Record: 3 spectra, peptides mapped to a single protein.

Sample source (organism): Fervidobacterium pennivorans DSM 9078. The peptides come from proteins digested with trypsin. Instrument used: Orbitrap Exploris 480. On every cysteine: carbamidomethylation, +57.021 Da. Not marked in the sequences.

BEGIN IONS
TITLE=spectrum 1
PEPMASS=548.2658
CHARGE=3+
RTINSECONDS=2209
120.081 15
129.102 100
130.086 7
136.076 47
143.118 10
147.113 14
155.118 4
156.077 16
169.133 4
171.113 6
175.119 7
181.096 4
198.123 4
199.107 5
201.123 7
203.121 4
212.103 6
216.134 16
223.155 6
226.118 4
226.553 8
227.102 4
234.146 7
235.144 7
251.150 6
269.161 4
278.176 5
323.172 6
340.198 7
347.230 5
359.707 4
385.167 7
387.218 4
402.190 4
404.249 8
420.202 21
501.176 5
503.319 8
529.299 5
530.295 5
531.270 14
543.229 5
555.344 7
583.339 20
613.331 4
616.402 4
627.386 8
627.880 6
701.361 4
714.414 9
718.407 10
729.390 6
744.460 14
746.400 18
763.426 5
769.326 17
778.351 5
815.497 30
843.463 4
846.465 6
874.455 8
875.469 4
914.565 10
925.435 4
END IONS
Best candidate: VMRPVYQPENCIH
Reliability: 99%
Peak labels: 136.076 [immonium Y] | 156.077 [y(1)] | 203.121 [a(2)] | 251.150 [y(2)-18] | 269.161 [y(2)] | 385.167 [y(6)^2] | 387.218 [b(3)] | 501.176 [internal-PENC] | 543.229 [y(4)] | 555.344 [a(5)] | 583.339 [b(5)] | 718.407 [a(6)] | 746.400 [b(6)] | 769.326 [y(6)] | 846.465 [a(7)] | 874.455 [b(7)]

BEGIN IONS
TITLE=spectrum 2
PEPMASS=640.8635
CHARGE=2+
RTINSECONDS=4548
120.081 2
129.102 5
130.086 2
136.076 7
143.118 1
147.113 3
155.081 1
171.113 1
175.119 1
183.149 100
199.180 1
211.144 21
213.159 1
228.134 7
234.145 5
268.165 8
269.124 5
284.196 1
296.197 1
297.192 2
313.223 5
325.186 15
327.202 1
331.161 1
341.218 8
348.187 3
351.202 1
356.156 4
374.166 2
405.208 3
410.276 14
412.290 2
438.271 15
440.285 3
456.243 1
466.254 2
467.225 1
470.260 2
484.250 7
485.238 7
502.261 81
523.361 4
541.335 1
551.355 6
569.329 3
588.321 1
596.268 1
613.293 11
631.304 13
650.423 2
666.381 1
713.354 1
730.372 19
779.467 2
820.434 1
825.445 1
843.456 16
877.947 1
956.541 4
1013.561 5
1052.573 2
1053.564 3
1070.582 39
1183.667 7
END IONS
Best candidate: PIGGLIVEPGNSK
Reliability: 99%
Peak labels: 129.102 [y(1)-18] | 130.086 [y(1)-17] | 143.118 [internal-IG-28] | 147.113 [y(1)] | 155.081 [internal-PG] | 171.113 [internal-IG] | 183.149 [a(2)] | 211.144 [b(2)] | 213.159 [internal-IV] | 228.134 [internal-IGG] | 234.145 [y(2)] | 268.165 [b(3)] | 269.124 [internal-PGN] | 284.196 [internal-GLI] | 297.192 [a(4)] | 325.186 [b(4)] | 331.161 [y(3)-17] | 341.218 [internal-IGGL] | 348.187 [y(3)] | 356.156 [internal-PGNS] | 405.208 [y(4)] | 410.276 [a(5)] | 438.271 [b(5)] | 470.260 [y(9)-17^2] | 484.250 [y(5)-18] | 485.238 [y(5)-17] | 502.261 [y(5)] | 523.361 [a(6)] | 551.355 [b(6)] | 613.293 [y(6)-18] | 631.304 [y(6)] | 650.423 [b(7)] | 730.372 [y(7)] | 779.467 [b(8)] | 825.445 [y(8)-18] | 843.456 [y(8)] | 956.541 [y(9)] | 1013.561 [y(10)] | 1052.573 [y(11)-18] | 1053.564 [y(11)-17] | 1070.582 [y(11)] | 1183.667 [y(12)]

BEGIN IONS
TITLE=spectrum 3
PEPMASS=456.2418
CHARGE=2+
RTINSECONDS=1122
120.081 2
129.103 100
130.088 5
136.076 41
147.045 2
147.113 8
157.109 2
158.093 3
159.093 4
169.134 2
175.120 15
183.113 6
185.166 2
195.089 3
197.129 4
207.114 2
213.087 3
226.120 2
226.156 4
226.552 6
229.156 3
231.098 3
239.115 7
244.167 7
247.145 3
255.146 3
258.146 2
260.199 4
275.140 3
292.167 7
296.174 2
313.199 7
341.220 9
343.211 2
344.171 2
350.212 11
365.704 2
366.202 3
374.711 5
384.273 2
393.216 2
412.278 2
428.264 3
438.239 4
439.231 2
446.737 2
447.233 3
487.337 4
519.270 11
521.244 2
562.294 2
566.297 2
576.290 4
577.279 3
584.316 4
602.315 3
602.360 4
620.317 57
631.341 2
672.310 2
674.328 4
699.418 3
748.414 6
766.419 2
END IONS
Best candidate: YKTGTWR
Reliability: 95%
Peak labels: 136.076 [immonium Y] | 157.109 [y(1)-18] | 158.093 [y(1)-17] | 159.093 [immonium W] | 175.120 [y(1)] | 275.140 [b(2)-17] | 292.167 [b(2)] | 344.171 [y(2)-17] | 365.704 [y(6)-18^2] | 366.202 [y(6)-17^2] | 374.711 [y(6)^2] | 393.216 [b(3)] | 447.233 [p-18^2] | 519.270 [y(4)] | 620.317 [y(5)] | 748.414 [y(6)]

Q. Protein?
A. 2-oxoacid:acceptor oxidoreductase, delta subunit, pyruvate/2-ketoisovalerate family (Ferpe_1202, H9UCP7).

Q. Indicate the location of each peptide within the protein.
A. PIGGLIVEPGNSK (11-23), YKTGTWR (25-31), VMRPVYQPENCIH (32-44).

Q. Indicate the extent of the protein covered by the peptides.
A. Out of 116 residues, 33; that is 28%.